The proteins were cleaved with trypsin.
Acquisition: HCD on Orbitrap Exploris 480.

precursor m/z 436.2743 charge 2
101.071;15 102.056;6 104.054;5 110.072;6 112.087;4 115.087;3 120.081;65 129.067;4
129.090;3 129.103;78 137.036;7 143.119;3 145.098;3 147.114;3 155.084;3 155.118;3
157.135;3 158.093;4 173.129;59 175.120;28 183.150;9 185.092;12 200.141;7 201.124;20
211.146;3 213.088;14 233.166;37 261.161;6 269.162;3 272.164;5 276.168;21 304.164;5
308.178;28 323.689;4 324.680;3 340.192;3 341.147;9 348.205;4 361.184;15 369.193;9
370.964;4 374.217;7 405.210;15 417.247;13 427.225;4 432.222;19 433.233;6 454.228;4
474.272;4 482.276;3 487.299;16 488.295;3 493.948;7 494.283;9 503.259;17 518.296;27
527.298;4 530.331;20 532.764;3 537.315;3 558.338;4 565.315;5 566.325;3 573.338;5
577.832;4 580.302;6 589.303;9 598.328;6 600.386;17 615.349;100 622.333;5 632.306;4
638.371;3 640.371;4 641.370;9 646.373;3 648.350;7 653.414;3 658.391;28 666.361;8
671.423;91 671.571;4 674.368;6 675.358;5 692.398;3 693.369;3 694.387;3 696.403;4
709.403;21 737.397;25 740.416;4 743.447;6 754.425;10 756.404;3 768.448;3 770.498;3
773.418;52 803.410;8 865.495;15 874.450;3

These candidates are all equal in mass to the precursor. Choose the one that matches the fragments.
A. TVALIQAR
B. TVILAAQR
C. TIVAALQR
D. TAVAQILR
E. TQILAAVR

A. Matches (b and y ions) = 8 for A, 6 for B, 4 for C, 4 for D and 2 for E.

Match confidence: confident
Fragment annotation: 101.071 [Q immonium]; 112.087 [R-NH3 immonium]; 158.093 [y(1)-NH3+]; 173.129 [a(2)+]; 175.120 [y(1)+]; 201.124 [b(2)+]; 272.164 [b(3)+]; 374.217 [y(3)+]; 487.299 [y(4)+]; 600.386 [y(5)+]; 671.423 [y(6)+]; 770.498 [y(7)+]
Likely also present: GALREFEAAGER, charge 3, m/z 435.89; its peaks: 129.067 [b(2)+]; 304.164 [y(2)+]; 361.184 [y(3)+]; 432.222 [y(4)+]; 503.259 [y(5)+]; 527.298 [b(5)+]; 632.306 [y(6)+]; 674.368 [b(6)+]; 803.410 [b(7)+]; 874.450 [b(8)+]